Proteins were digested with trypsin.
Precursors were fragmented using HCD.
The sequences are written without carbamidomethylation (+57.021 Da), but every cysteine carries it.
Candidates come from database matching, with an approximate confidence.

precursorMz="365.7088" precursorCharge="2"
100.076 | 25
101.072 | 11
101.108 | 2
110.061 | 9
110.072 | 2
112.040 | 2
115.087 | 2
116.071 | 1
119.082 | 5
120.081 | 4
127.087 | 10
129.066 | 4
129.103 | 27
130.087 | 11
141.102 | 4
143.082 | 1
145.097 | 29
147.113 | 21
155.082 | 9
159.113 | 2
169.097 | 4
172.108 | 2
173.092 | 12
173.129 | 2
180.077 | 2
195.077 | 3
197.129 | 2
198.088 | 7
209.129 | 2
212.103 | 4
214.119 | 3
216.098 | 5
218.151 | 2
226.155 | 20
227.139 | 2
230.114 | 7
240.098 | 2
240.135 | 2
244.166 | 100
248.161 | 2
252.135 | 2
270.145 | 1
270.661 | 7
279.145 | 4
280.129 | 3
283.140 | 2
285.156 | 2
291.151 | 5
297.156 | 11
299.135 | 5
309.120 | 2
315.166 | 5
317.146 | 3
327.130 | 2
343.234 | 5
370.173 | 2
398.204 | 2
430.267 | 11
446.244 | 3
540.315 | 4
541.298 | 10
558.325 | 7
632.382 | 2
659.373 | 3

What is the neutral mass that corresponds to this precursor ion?
729.403 Da, i.e. (m/z − 1.00728) × 2.

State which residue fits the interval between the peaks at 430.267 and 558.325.
Spacing 128.058 -> glutamine (Q), residue mass 128.059.

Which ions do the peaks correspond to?
* 147.11 = y1
* 244.17 = y2
* 343.23 = y3
* 430.27 = y4
* 558.33 = y5
* 659.37 = y6
* 173.09 = b2
* 129.10 = y1-H2O
* 130.09 = y1-NH3
* 226.16 = y2-H2O
* 227.14 = y2-NH3
* 540.32 = y5-H2O
* 541.30 = y5-NH3
* 270.66 = y5-H2O^2
* 155.08 = b2-H2O
* 283.14 = b3-H2O
* 370.17 = b4-H2O
* 145.10 = a2
* 197.13 = int VP
* 198.09 = int QS-H2O
* 212.10 = int TQ-H2O
* 216.10 = int QS
* 230.11 = int TQ
* 297.16 = int QSV-H2O
* 299.14 = int TQS-H2O
* 315.17 = int QSV
* 317.15 = int TQS
* 101.07 = immonium Q
* 101.11 = immonium K

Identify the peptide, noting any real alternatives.
ATQSVPK, 0.99